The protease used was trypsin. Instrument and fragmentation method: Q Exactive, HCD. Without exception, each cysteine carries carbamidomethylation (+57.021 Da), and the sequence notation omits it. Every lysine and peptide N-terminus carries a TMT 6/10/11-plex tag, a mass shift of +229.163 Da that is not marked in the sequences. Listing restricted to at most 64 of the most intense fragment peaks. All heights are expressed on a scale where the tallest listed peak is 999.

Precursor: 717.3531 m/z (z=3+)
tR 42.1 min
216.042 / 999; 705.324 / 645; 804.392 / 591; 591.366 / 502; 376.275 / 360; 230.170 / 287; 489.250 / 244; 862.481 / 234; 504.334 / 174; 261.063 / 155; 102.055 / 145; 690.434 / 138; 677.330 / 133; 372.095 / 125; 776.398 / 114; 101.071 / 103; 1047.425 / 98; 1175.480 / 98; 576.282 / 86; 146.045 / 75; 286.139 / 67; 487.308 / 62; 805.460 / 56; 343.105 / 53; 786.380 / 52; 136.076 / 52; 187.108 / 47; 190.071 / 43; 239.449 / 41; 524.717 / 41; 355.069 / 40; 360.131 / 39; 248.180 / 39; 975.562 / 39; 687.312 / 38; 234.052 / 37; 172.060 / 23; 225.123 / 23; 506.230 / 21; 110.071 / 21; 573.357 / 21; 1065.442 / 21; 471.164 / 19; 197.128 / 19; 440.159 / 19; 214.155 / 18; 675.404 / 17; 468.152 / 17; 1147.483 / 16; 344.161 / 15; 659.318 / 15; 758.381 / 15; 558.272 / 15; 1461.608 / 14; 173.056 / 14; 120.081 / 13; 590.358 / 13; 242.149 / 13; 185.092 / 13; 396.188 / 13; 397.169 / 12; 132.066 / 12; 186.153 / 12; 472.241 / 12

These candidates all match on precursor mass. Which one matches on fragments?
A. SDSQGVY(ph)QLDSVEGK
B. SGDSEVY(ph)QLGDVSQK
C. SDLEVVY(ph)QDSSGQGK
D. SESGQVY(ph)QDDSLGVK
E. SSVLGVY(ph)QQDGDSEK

B fits best. b and y ions with a match: 1 for A, 13 for B, 1 for C, 1 for D and 1 for E.

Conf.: 0.99
Assigned peaks: {"y1 +K": 376.28, "y2 +Q": 504.33, "y3 +S": 591.37, "y4 +V": 690.43, "y5 +D": 805.46, "y6 +G": 862.48, "y7 +L": 975.56, "b3 +SGD": 489.25, "b4 +S": 576.28, "b5 +E": 705.32, "b6 +V": 804.39, "b7 +Y(ph)": 1047.43, "b8 +Q": 1175.48, "y2-NH3": 487.31, "y3-H2O": 573.36, "b4-H2O": 558.27, "b5-H2O": 687.31, "b6-H2O": 786.38, "a5": 677.33, "a6": 776.40, "a8": 1147.48, "int(GD)": 173.06, "int(VS)": 187.11, "int(QL-CO)": 214.16, "int(QL)": 242.15, "int(LGD)": 286.14, "int(VY(ph))": 343.11, "int(Y(ph)Q)": 372.10, "int(VY(ph)Q)": 471.16, "Q immonium": 101.07, "E immonium": 102.06, "Y immonium": 136.08, "Y(ph) immonium": 216.04, "cleaved tag": 230.17}